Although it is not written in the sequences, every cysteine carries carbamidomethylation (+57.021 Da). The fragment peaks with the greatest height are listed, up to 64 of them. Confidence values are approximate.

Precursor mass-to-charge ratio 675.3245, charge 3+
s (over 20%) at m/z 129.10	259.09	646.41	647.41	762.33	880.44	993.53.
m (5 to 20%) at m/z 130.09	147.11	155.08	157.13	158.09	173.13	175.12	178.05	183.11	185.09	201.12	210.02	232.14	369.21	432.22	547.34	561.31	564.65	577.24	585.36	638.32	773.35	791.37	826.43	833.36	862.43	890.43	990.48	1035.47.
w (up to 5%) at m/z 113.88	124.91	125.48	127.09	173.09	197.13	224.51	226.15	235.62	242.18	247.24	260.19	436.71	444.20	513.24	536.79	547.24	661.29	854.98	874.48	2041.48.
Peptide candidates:
  TRGM(ox)DITVVTTATNDAEGR, almost certain
Modified residues: oxidation on M4 | Formula: C80H138N26O33S | Explained intensity: 22% | Cleavages seen: 12 of 18 | Protein match: Large ribosomal subunit protein uL5 (rplE, Q9L0C8) | Position in protein: 154-172 | Residues the ladder does not order: T1-G3, M4-D5, I6-T7, A16-E17
Annotation: y1 at 175.12, y2 at 232.14, y4 at 432.22, y5 at 547.24, y6 at 661.29, y7 at 762.33, y8 at 833.36, y10 at 1035.47, b3 2+ at 158.09, b5 at 577.24, b7 at 791.37, b8 at 890.43, b4-H2O at 444.20, b5-CH4SO at 513.24, b7-H2O at 773.35, b8-CH4SO at 826.43, b8-H2O 2+ at 436.71

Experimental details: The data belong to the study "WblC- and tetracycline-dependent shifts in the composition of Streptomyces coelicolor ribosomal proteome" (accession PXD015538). The sample was obtained from Streptomyces coelicolor A3(2). Proteins were subjected to digestion with trypsin. Peptides were fragmented with HCD and the spectra were recorded on Q Exactive.